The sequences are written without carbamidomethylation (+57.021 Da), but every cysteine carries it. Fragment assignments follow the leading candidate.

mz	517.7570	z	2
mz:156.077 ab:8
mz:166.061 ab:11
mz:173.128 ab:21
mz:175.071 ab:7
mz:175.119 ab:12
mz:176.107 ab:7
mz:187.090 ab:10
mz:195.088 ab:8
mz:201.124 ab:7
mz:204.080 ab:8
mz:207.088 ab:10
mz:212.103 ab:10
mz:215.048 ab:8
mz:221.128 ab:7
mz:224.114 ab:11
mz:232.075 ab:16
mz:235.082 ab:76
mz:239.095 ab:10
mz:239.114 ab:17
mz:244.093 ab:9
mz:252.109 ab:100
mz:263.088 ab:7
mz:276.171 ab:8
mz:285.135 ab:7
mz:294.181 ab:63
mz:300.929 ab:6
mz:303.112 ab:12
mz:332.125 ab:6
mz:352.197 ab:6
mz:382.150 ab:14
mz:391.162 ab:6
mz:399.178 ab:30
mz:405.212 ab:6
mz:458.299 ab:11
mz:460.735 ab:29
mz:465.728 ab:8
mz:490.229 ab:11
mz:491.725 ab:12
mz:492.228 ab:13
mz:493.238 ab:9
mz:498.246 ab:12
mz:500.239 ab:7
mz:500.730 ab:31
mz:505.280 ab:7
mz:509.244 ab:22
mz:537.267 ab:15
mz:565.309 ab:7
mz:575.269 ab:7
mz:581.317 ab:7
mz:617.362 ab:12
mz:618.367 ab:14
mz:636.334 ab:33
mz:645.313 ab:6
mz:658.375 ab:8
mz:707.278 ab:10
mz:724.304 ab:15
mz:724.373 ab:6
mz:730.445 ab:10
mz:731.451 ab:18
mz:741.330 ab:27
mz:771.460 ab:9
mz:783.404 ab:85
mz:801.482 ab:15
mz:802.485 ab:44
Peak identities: a2 224.114 | b2-NH3 235.082 | int(NE) 244.093 | b2 252.109 | y2-H2O 276.171 | int(HF) 285.135 | y2 294.181 | b3-NH3 382.150 | int(NEF) 391.162 | b3 399.178 | y3-H2O 405.212 | y7^2 460.735 | int(FVNE) 490.229 | b4 498.246 | p-NH3^2 509.244 | y4 537.267 | y5 636.334 | b6-NH3 724.304 | b6 741.330 | y6 783.404
ID: NHFVNEFK (firm, 99%)
Modifications: none
Explained intensity: 55%
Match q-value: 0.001
Residues the ladder does not order: N5-E6, F7-K8

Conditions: The protein sample was treated with trypsin for digestion. Fragmentation was carried out by HCD, with Q Exactive HF as the instrument.